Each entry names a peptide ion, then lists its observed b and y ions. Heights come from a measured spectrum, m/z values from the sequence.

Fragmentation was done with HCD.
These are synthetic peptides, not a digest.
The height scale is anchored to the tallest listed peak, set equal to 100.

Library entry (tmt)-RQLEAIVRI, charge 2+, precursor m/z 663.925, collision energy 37
132.102 4 y1
288.203 12 y2
378.732 26 b4^2
386.271 63 b1
387.271 17 y3
414.250 45 b5^2
470.793 73 b6^2
471.293 21 y8^2
500.355 6 y4
514.330 13 b2
520.327 59 b7^2
571.393 64 y5
598.377 100 b8^2
627.414 7 b3
700.435 14 y6
756.457 55 b4
813.519 17 y7
827.494 25 b5
940.578 35 b6
941.578 57 y8
1039.646 43 b7

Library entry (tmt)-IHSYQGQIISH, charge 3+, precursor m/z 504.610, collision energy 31
156.077 100 y1
240.660 11 b2^2
243.109 22 y2
284.176 14 b3^2
299.171 4 y5^2
343.254 6 b1
356.193 9 y3
365.708 6 b4^2
429.737 10 b5^2
458.248 7 b6^2
469.277 11 y4
480.313 15 b2
522.277 25 b7^2
567.345 13 b3
578.819 10 b8^2
654.357 12 y6
678.877 12 b10^2
730.409 8 b4
782.416 2 y7
915.489 2 b6

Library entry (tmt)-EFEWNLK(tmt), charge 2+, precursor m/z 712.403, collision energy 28
359.213 98 b1
376.276 79 y1
489.360 31 y2
506.281 38 b2
603.403 51 y3
635.324 100 b3
789.482 70 y4
821.403 27 b4
918.525 24 y5
935.446 29 b5
1048.530 27 b6
1065.593 48 y6

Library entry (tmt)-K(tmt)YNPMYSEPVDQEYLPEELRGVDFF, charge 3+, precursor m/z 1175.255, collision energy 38
166.086 3 y1
294.218 3 b1^2
313.155 6 y2
375.749 7 b2^2
432.771 95 b3^2
481.297 42 b4^2
546.817 100 b5^2
587.428 30 b1
604.801 1 y10^2
628.349 61 b6^2
671.865 49 b7^2
736.386 61 b8^2
740.373 6 y6
750.491 15 b2
784.913 21 b9^2
834.447 6 b10^2
853.457 21 y7
864.534 58 b3
891.960 21 b11^2
955.990 5 b12^2
961.587 4 b4
982.499 9 y8
1020.511 6 b13^2
1092.628 18 b5
1111.542 5 y9
1208.595 70 y10
1255.691 13 b6
1321.679 14 y11
1342.723 9 b7
1470.746 1 b20^2
1471.766 14 b8
1484.742 11 y12
1613.785 4 y13
1741.843 3 y14
1856.870 2 y15